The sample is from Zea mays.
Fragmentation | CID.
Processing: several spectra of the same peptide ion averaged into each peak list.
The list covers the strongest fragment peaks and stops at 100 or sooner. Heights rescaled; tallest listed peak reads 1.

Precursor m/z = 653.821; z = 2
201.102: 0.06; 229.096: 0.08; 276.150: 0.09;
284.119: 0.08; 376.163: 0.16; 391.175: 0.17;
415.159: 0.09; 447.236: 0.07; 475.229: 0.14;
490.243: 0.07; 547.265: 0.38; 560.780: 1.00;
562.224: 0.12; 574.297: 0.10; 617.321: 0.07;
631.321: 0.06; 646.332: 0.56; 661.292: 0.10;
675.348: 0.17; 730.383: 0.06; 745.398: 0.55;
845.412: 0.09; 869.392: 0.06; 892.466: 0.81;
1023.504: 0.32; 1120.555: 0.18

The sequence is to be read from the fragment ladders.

Precursor (2+) at m/z 653.821: neutral mass 1305.627 Da.

y ions in order from the C-terminus, measured from water plus a proton (19.018):
y2 276.150: +257.132 = a gap, perhaps A + W, or E + K, or R + T
y3 391.175: +115.025 = tentatively D
y4 490.243: +99.068 = V
y5 547.265: +57.022 = G
y6 646.332: +99.067 = V
y7 745.398: +99.066 = V
y8 892.466: +147.068 = F
y9 1023.504: +131.038 = M
y10 1120.555: +97.051 = P
Difference between MH+ and the last y ion: 186.08 = a gap, perhaps W, or A + D, or E + G

b-ion ladder, read starting at the N-terminus, from a single proton (1.007):
b? 284.119: +283.112 = a gap, left open
b? 415.159: +131.040 = M
b? 562.224: +147.065 = F
b? 661.292: +99.068 = V

Combined: (186.08 Da)PMFVVGV(115.025 Da)(257.132 Da). These steps give only the mass of each gap.

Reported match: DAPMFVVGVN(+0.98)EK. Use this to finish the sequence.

DA weighs 186.064, for the gap of 186.08.
N(+0.98) weighs 115.027, for the gap of 115.025.
EK weighs 257.138, for the gap of 257.132.
The whole peptide comes to 1305.627 Da, against 1305.627 measured.

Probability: 99%
Fragment annotation: {"560.780": "y10^2", "892.466": "y8", "646.332": "y6", "745.398": "y7", "547.265": "y5", "1023.504": "y9", "1120.555": "y10", "391.175": "y3", "376.163": "int. PMF", "475.229": "int. PMFV", "562.224": "b5", "574.297": "int. PMFVV", "661.292": "b6", "276.150": "y2", "415.159": "b4", "284.119": "b3", "229.096": "int. PM", "490.243": "y4", "631.321": "int. PMFVVG", "201.102": "int. PM-28"}